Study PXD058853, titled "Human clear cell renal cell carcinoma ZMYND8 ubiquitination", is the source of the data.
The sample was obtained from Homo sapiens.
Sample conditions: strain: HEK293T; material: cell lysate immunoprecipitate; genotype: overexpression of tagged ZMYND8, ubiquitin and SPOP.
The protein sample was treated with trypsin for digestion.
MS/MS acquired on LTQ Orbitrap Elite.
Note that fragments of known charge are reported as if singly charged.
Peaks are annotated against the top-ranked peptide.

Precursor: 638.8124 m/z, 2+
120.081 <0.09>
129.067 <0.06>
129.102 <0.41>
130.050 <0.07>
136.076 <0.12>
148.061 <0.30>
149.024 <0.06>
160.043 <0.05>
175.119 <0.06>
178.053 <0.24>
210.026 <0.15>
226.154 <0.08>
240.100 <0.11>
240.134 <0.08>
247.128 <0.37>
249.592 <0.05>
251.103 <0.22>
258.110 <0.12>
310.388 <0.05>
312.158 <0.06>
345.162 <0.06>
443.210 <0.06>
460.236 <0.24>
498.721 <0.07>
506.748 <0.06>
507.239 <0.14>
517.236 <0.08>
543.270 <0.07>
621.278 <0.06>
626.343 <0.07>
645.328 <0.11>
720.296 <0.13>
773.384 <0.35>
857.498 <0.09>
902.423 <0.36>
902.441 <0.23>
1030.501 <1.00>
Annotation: imm(F) = 120.081 | y1-H2O = 130.050 | y1 = 148.061 | b2 = 226.154 | y2 = 247.128 | internal-QE = 258.110 | b8-NH3++ = 443.210 | b9-H2O++ = 506.748 | b9-NH3++ = 507.239 | internal-PGQSF = 517.236 | b6 = 645.328 | b7 = 773.384 | b8 = 902.441 | b9 = 1030.501
Hits:
* KPGQSFQEQVE 0.99
Mods: none; Precursor error: +0.6 ppm; Share of listed intensity explained: 51%; Backbone bonds with an ion: 6 of 10; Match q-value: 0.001; Source protein: U2 snRNP-associated SURP motif-containing protein (U2SURP, O15042); Position in protein: 866-876; Protein's organism: Homo sapiens; Observed mass: 1275.610 Da